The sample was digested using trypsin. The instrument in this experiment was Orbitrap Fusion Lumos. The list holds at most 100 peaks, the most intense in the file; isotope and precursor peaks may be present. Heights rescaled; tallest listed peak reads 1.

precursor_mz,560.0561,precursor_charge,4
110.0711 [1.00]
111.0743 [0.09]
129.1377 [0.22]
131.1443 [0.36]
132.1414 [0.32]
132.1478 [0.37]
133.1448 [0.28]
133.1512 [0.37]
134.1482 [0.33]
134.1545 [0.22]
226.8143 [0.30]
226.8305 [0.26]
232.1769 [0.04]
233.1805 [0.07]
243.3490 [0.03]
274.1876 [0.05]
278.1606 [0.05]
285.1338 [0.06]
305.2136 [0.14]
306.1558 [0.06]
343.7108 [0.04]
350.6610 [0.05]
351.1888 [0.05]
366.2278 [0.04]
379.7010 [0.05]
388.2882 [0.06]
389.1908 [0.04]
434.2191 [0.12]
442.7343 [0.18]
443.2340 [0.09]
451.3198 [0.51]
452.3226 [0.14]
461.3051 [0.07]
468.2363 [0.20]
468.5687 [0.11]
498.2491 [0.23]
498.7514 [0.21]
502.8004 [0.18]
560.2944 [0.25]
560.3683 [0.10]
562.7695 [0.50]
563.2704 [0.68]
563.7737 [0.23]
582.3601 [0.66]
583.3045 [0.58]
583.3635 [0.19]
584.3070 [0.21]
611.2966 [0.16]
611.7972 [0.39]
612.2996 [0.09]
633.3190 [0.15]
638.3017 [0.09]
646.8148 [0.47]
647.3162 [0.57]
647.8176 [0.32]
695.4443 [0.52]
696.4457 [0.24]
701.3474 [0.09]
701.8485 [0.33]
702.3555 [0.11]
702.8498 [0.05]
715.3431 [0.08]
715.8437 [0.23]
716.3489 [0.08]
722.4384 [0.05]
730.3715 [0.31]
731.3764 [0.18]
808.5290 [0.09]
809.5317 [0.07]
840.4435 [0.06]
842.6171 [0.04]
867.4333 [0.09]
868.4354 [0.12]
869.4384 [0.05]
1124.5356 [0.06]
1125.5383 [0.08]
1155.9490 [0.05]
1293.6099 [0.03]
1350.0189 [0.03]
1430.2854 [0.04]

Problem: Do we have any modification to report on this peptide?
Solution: Affirmative: a TMTpro tag on the N-terminus and a TMTpro tag on K13.

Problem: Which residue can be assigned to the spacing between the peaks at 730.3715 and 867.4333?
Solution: That is a gap of 137.0618, so it matches histidine (H) (residue mass 137.0589).

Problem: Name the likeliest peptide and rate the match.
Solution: [TMTpro]-YDFHQEPAHILMK[TMTpro]
Match probability: 0.99

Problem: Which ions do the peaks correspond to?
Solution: 110.0711 (immonium H) | 111.0743 (immonium H+i) | 129.1377 (tag reporter) | 131.1443 (tag reporter) | 132.1414 (tag reporter) | 132.1478 (tag reporter) | 133.1448 (tag reporter) | 133.1512 (tag reporter) | 134.1482 (tag reporter) | 134.1545 (tag reporter) | 285.1338 (internal FH) | 305.2136 (cleaved tag) | 306.1558 (internal PAH) | 434.2191 (b4(2+)) | 451.3198 (y1) | 452.3226 (y1+i) | 498.2491 (b5(2+)) | 498.7514 (b5(2+)+i) | 562.7695 (b6(2+)) | 563.2704 (b6(2+)+i) | 563.7737 (b6(2+)+2i) | 582.3601 (y2) | 583.3045 (b2) | 583.3635 (y2+i) | 584.3070 (b2+i) | 611.2966 (b7(2+)) | 638.3017 (b8-17(2+)) | 646.8148 (b8(2+)) | 647.3162 (b8(2+)+i) | 647.8176 (b8(2+)+2i) | 695.4443 (y3) | 696.4457 (y3+i) | 715.3431 (b9(2+)) | 730.3715 (b3) | 731.3764 (b3+i) | 808.5290 (y4) | 809.5317 (y4+i) | 867.4333 (b4) | 1124.5356 (b6) | 1125.5383 (b6+i)

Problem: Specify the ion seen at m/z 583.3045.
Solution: The peak at m/z 583.3045 is the ion b2, which here means the first 2 residues (YD), charge 1+.

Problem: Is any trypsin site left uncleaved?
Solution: No, none.

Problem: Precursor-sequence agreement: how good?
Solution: The calculated m/z comes out at 560.0563, for an error of -0.3 ppm.